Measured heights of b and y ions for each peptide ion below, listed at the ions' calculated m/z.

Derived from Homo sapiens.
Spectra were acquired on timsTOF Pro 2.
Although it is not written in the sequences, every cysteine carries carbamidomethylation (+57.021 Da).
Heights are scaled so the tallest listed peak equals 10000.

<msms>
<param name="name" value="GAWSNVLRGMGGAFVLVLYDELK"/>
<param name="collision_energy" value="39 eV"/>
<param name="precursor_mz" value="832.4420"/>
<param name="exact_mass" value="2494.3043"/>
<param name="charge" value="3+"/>
<mz_values>315.145 389.239 496.787 504.266 516.220 593.793 629.311 667.330 702.846 728.373 752.380 780.414 808.922 858.456 879.482 884.474 884.477 941.019 941.495 990.553 992.566 996.530 1047.574 1054.043 1072.536 1091.090 1091.635 1129.557 1186.579 1238.703 1257.616 1309.740 1404.684 1423.783 1503.753</mz_values>
<intensity_values>3784 2837 5269 3064 2433 5405 4504 6714 4280 4414 4685 6802 5269 3604 4414 4370 2343 6216 5225 10000 5044 3647 3198 4639 2343 3064 2297 2747 450 2659 2883 3198 2522 946 2297</intensity_values>
<assignment>"b3" "y3" "y8^2" "y4" "b5" "b12^2" "b13^2" "y5" "b14^2" "b7" "b15^2" "y6" "b16^2" "b17^2" "y7" "b8" "y16^2" "y17^2" "b9" "y18^2" "y8" "b19^2" "y19^2" "b20^2" "b10" "y20^2" "y9" "b11" "b12" "y10" "b13" "y11" "b14" "y13" "b15"</assignment>
</msms>

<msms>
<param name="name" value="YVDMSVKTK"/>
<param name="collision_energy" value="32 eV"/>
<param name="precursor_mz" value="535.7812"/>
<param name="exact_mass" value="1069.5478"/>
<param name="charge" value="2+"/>
<mz_values>376.255 378.166 475.324 562.356 693.396 808.423 907.492 924.450</mz_values>
<intensity_values>9165 10000 8428 7500 7593 10000 6851 8149</intensity_values>
<assignment>"y3" "b3" "y4" "y5" "y6" "y7" "y8" "b8"</assignment>
</msms>

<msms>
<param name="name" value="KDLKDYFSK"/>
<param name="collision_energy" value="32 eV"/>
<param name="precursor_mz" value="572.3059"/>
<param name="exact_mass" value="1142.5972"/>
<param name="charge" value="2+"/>
<mz_values>234.145 244.129 357.213 381.213 485.308 544.277 600.335 659.304 763.398 787.398 900.483 910.467 997.499 1015.509</mz_values>
<intensity_values>10000 7158 4717 4431 5625 1818 5059 6021 2783 3352 9146 8066 3467 7896</intensity_values>
<assignment>"y2" "b2" "b3" "y3" "b4" "y4" "b5" "y5" "b6" "y6" "y7" "b7" "b8" "y8"</assignment>
</msms>

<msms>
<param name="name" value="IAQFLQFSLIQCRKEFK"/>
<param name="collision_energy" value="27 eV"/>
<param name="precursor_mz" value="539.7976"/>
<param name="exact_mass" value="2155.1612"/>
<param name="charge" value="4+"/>
<mz_values>313.187 423.224 460.255 554.800 573.340 611.342 654.858 728.392 848.964 995.509</mz_values>
<intensity_values>6338 3169 3450 1409 6479 7183 10000 8730 9155 5845</intensity_values>
<assignment>"b3" "y3" "b4" "y8^2" "b5" "y9^2" "y10^2" "y11^2" "y13^2" "y7"</assignment>
</msms>

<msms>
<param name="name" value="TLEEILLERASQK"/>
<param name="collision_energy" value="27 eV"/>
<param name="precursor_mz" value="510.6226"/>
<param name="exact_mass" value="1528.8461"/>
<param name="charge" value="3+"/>
<mz_values>215.139 344.182 472.780 473.224 529.322 584.832 589.342 593.843 658.364 699.392 714.906 718.384 812.476 831.468 944.552 1057.636 1097.620</mz_values>
<intensity_values>4392 6821 5376 5547 1214 5952 5664 8784 10000 2600 7861 5317 520 6533 4739 2773 5376</intensity_values>
<assignment>"b2" "b3" "y8^2" "b4" "y9^2" "b10^2" "y5" "y10^2" "y11^2" "b6" "y12^2" "y6" "b7" "y7" "y8" "y9" "b9"</assignment>
</msms>

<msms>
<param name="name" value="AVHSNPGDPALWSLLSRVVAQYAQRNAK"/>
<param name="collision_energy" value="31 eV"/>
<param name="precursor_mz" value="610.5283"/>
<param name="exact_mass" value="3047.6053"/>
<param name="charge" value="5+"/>
<mz_values>389.678 395.204 425.730 438.204 488.294 509.247 525.278 574.812 616.353 663.321 666.820 687.390 702.397 745.913 778.348 802.455 850.453 858.997 875.401 902.513 946.438 995.553 1052.095 1059.522 1148.617</mz_values>
<intensity_values>7876 3521 4414 8657 2458 10000 4861 4133 6929 6035 8657 1396 5645 3743 8716 5308 6147 5586 3743 5029 4302 4861 6650 5249 4189</intensity_values>
<assignment>"b8^2" "b4" "y7^2" "b9^2" "y4" "b5" "y9^2" "y10^2" "y5" "b7" "b13^2" "y6" "y12^2" "y13^2" "b8" "y14^2" "y7" "y15^2" "b9" "y16^2" "b10" "y17^2" "y18^2" "b11" "y10"</assignment>
</msms>

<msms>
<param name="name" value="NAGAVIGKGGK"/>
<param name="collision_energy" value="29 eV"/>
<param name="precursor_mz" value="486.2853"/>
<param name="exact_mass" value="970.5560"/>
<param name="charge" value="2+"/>
<mz_values>243.109 389.251 446.272 559.356 658.425 729.462 786.483 825.458 857.520</mz_values>
<intensity_values>8506 6196 7461 3508 4180 5298 10000 7017 5747</intensity_values>
<assignment>"b3" "y4" "y5" "y6" "y7" "y8" "y9" "b10" "y10"</assignment>
</msms>

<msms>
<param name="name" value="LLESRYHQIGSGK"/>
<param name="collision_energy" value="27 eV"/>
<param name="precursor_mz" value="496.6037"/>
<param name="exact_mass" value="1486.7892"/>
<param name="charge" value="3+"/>
<mz_values>204.134 227.175 291.166 295.169 348.188 356.218 363.698 443.250 450.240 461.272 514.270 523.281 566.797 570.812 589.330 599.322 599.351 631.318 642.838 671.349 687.860 726.389 762.414 889.453 899.473 1027.532 1132.586 1140.616 1261.628</mz_values>
<intensity_values>522 356 158 745 1792 323 740 348 987 1589 1400 684 4109 1423 959 388 259 10000 700 781 8247 623 396 101 607 493 251 275 275</intensity_values>
<assignment>"y2" "b2" "y3" "y6^2" "y4" "b3" "y7^2" "b4" "b7^2" "y5" "b8^2" "y9^2" "y10^2" "b9^2" "y6" "b10^2" "b5" "y11^2" "b11^2" "b12^2" "y12^2" "y7" "b6" "y8" "b7" "b8" "y10" "b9" "y11"</assignment>
</msms>

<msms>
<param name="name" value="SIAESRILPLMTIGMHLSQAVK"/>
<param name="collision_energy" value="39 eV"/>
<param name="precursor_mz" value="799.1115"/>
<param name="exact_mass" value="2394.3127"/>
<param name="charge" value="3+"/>
<mz_values>317.218 379.214 391.730 485.761 532.309 542.303 592.826 645.393 656.868 658.347 741.921 782.452 870.504 875.971 876.499 932.513 1062.587 1075.577 1080.641 1083.598 1184.646</mz_values>
<intensity_values>5088 6958 8716 5322 2749 7837 6201 3042 4795 5029 10000 4619 2866 6724 5381 4854 4971 4971 1521 3391 6548</intensity_values>
<assignment>"y3" "b7^2" "y7^2" "y9^2" "y5" "y10^2" "y11^2" "y6" "b12^2" "y12^2" "b14^2" "y7" "b8" "b16^2" "y16^2" "b17^2" "y19^2" "b20^2" "b10" "y10" "y11"</assignment>
</msms>

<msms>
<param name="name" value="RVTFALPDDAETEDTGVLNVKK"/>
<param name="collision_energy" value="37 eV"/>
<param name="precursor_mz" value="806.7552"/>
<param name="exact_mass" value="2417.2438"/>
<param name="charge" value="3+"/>
<mz_values>275.208 374.276 429.774 488.319 543.783 575.330 601.403 602.333 658.828 688.414 700.472 757.493 858.541 859.897 865.926 900.494 965.973 973.568 1015.521 1072.529 1086.558 1102.610 1203.658 1215.600 1316.648 1332.701 1560.718</mz_values>
<intensity_values>5532 3542 7085 4854 3787 2379 4175 10000 6895 7915 4612 2087 4465 4272 4126 1699 5483 2913 2766 3689 3059 3350 2864 1650 3108 5483 1359</intensity_values>
<assignment>"y2" "y3" "y8^2" "y4" "b10^2" "b5" "y5" "y11^2" "b12^2" "b6" "y6" "y7" "y8" "b16^2" "y16^2" "b8" "b18^2" "y9" "b9" "b20^2" "b10" "y10" "y11" "b11" "b12" "y12" "b14"</assignment>
</msms>

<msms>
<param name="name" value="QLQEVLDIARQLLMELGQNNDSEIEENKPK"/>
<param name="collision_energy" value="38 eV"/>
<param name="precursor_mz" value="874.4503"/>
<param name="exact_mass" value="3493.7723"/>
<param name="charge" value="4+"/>
<mz_values>242.150 244.166 370.208 372.261 429.240 486.303 499.251 583.830 594.791 598.320 615.346 647.859 704.401 708.834 711.404 744.389 760.943 772.863 801.374 857.473 857.916 890.985 922.437 986.515 987.957 1010.552 1044.499 1097.089 1101.041 1165.071 1302.617 1407.795 1416.660 1562.267</mz_values>
<intensity_values>5117 10000 5464 5059 5874 5933 6626 8140 5986 2908 4534 4187 7793 8486 3779 2849 4070 6104 7153 5640 5640 5874 3140 5000 2732 4478 6455 5464 5176 5581 1221 4243 2559 7324</intensity_values>
<assignment>"b2" "y2" "b3" "y3" "y7^2" "y4" "b4" "b10^2" "y10^2" "b5" "y5" "b11^2" "b12^2" "y12^2" "b6" "y6" "b13^2" "y13^2" "y14^2" "y7" "y15^2" "b15^2" "y16^2" "y8" "y17^2" "b9" "y18^2" "b19^2" "y19^2" "y20^2" "y11" "b12" "y12" "b27^2"</assignment>
</msms>

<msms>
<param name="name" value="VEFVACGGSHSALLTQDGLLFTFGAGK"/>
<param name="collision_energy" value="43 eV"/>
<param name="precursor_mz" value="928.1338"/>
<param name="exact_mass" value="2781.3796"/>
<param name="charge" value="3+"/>
<mz_values>229.118 376.187 479.261 580.309 627.330 658.309 677.854 706.323 714.851 727.377 734.396 763.344 765.375 840.461 938.502 953.545 971.970 1010.567 1039.039 1119.055 1125.594 1154.573 1202.526 1204.107 1253.652 1277.642 1315.610 1354.700 1428.694 1467.784</mz_values>
<intensity_values>2198 3875 5601 3665 524 4451 5288 3298 5132 3298 10000 4763 5708 2617 7905 5918 4817 1152 4031 3403 2776 3298 4136 3875 3508 4556 2932 3979 2671 2566</intensity_values>
<assignment>"b2" "b3" "y5" "y6" "y12^2" "b13^2" "y13^2" "b6" "b14^2" "y7" "y14^2" "b7" "b15^2" "y8" "y18^2" "y9" "b19^2" "y10" "y21^2" "y22^2" "y11" "y23^2" "b12" "y24^2" "y12" "y25^2" "b13" "y13" "b14" "y14"</assignment>
</msms>

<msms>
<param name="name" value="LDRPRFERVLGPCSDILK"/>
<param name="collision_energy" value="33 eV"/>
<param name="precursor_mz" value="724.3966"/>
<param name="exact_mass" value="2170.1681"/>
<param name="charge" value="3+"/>
<mz_values>260.197 385.219 629.353 641.873 718.910 832.423 899.954 956.497 1013.039 1101.597 1533.809</mz_values>
<intensity_values>1797 7812 6953 3672 5391 4531 10000 4141 7109 3828 5156</intensity_values>
<assignment>"y2" "b3" "y11^2" "b10^2" "b12^2" "y7" "b15^2" "b16^2" "b17^2" "y10" "y13"</assignment>
</msms>

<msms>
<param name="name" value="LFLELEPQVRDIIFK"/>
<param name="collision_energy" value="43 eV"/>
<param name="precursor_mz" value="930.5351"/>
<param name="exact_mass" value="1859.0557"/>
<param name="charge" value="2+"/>
<mz_values>261.160 374.244 407.265 503.286 520.349 616.370 745.413 791.477 1069.593 1115.657 1225.694 1244.700 1340.721 1566.889</mz_values>
<intensity_values>10000 4124 4180 4802 2598 3276 4634 2825 5142 2542 3843 5425 4802 2656</intensity_values>
<assignment>"b2" "b3" "y3" "b4" "y4" "b5" "b6" "y6" "b9" "y9" "b10" "y10" "b11" "b13"</assignment>
</msms>